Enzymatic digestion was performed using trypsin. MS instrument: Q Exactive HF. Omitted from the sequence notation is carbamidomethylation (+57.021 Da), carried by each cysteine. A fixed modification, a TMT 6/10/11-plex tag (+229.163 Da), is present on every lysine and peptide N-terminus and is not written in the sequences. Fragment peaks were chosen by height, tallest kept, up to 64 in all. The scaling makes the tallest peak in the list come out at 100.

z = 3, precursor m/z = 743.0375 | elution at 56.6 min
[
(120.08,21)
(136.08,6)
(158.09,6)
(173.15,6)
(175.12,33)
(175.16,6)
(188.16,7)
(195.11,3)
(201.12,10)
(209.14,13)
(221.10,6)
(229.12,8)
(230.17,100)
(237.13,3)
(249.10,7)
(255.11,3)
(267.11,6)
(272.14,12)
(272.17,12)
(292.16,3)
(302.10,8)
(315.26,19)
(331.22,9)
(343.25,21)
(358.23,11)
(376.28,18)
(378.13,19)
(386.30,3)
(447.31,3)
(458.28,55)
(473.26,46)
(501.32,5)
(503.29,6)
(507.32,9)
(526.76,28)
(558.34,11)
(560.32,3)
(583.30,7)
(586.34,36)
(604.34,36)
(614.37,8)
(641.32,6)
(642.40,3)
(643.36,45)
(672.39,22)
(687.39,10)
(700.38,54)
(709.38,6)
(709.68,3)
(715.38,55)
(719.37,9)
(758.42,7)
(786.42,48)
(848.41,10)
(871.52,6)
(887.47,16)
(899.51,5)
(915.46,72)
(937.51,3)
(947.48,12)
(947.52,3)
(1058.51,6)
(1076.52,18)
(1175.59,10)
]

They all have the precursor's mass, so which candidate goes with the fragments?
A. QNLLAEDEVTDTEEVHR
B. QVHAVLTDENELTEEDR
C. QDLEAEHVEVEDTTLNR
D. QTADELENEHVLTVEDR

Option C. b and y ions that find a matching peak: 2 for A, 2 for B, 15 for C and 3 for D.

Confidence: 99%
What each peak is:
230.17  intact tag
915.46  b6
715.38  b4
786.42  b5
473.26  b2
586.34  b3
604.34  y5
175.12  y1
526.76  b7²⁺
1076.52  y9
887.47  a6
209.14  int HV-CO
272.14  y2-NH3
947.48  y8
358.23  b1
558.34  a3
848.41  y7
1175.59  y10
201.12  int DL-CO
687.39  a4
719.37  y6
229.12  int DL
758.42  a5
249.10  int EH-H2O
267.11  int EH
503.29  y4
158.09  y1-NH3
1058.51  y9-H2O
237.13  int HV